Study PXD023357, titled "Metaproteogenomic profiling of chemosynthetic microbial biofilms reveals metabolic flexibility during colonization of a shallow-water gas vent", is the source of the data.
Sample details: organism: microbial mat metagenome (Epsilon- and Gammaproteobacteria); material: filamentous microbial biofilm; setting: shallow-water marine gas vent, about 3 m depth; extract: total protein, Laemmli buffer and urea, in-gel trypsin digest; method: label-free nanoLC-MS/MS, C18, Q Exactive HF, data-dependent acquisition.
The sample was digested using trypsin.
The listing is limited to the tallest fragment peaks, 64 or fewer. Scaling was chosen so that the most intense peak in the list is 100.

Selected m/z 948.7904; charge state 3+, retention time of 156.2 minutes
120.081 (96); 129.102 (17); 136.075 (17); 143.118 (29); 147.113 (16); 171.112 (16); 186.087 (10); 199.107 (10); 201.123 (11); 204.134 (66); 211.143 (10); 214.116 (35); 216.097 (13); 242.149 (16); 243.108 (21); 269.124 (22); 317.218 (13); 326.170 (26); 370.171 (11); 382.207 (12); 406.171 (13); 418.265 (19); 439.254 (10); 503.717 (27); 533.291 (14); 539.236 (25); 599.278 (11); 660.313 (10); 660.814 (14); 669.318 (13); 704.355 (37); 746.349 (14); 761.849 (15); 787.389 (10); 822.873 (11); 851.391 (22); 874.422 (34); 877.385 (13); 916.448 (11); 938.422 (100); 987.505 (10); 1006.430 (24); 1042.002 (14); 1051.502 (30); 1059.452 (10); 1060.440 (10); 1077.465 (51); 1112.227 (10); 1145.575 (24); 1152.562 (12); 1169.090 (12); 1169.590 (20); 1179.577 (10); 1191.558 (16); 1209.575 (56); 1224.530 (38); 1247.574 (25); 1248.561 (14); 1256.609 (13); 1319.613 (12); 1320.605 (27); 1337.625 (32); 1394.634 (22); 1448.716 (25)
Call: AVPTGTQNFMEAFIQGTISM(+15.99)GNDTIGK (prob. 99%)
Modified residues: oxidation on M20
Mass error: +0.8 ppm
Share of listed intensity explained: 63%
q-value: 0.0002
Observed mass: 2843.349 Da
Explained peaks: 938.422 -> y9, 120.081 -> immonium F, 204.134 -> y2, 1209.575 -> y12, 704.355 -> y7, 874.422 -> y9-CH4SO, 1337.625 -> y13, 1051.502 -> y10, 143.118 -> a2, 1320.605 -> y13-NH3, 1247.574 -> b12, 1145.575 -> y12-CH4SO, 851.391 -> y8, 1394.634 -> b13, 243.108 -> internal QN, 418.265 -> y4, 129.102 -> y1-H2O, 242.149 -> internal IQ, 1191.558 -> y12-H2O, 171.112 -> b2, 147.113 -> y1, 660.814 -> y13-H2O²⁺ isotope, 533.291 -> y5, 317.218 -> y3, 669.318 -> y13²⁺, 1152.562 -> y11, 1319.613 -> y13-H2O, 599.278 -> internal PTGTQN, 201.123 -> y4-NH3²⁺, 916.448 -> b9, 987.505 -> y10-CH4SO, 660.313 -> y13-H2O²⁺, 199.107 -> internal PT, 186.087 -> internal QG, 787.389 -> y8-CH4SO